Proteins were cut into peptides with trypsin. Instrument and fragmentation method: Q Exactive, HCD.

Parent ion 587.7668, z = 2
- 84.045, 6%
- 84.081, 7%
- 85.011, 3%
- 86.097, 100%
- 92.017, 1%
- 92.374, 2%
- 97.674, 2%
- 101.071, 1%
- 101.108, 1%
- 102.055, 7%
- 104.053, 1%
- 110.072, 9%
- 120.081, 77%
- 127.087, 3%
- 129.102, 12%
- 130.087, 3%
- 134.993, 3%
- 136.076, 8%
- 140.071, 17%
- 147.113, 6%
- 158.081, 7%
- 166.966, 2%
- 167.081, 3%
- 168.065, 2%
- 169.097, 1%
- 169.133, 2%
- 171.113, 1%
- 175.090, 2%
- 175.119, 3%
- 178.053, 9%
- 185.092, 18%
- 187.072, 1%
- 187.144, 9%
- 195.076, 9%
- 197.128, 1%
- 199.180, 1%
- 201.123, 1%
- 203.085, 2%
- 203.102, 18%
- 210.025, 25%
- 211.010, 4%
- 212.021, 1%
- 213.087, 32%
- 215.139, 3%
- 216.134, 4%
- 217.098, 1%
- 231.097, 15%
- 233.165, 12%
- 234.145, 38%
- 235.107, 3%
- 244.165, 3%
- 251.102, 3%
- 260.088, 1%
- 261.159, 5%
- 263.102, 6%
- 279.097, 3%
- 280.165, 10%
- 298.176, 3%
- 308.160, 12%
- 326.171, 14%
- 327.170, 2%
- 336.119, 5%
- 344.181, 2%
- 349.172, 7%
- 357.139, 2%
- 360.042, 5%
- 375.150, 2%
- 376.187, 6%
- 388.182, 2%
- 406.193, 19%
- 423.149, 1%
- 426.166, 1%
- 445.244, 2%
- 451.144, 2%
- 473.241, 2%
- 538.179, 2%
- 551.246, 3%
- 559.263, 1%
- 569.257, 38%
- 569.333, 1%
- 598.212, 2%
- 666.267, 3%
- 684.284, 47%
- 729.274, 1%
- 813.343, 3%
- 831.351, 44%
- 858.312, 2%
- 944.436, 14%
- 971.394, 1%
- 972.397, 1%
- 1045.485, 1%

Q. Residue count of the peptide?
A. Residue count: 10.

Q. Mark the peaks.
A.
147.113: y1 +K
234.145: y2 +S
349.172: y3 +D
406.193: y4 +G
569.257: y5 +Y
684.284: y6 +D
831.351: y7 +F
944.436: y8 +L
1045.485: y9 +T
231.097: b2 +ET
344.181: b3 +L
129.102: y1-H2O
130.087: y1-NH3
216.134: y2-H2O
388.182: y4-H2O
551.246: y5-H2O
666.267: y6-H2O
813.343: y7-H2O
213.087: b2-H2O
326.171: b3-H2O
473.241: b4-H2O
102.055: a1
203.102: a2
187.144: int(TL-CO)
197.128: int(TL-H2O)
215.139: int(TL)
233.165: int(LF-CO)
235.107: int(FD-CO)
251.102: int(DY-CO)
260.088: int(GDS)
261.159: int(LF)
263.102: int(FD)
279.097: int(DY)
336.119: int(DYG)
376.187: int(LFD)
423.149: int(YGDS)
426.166: int(FDY)
451.144: int(DYGD)
84.045: immonium E-H2O
84.081: immonium K-NH3
86.097: immonium L/I
101.108: immonium K
120.081: immonium F
136.076: immonium Y

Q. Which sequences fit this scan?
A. ETLFDYGDSK [0.99]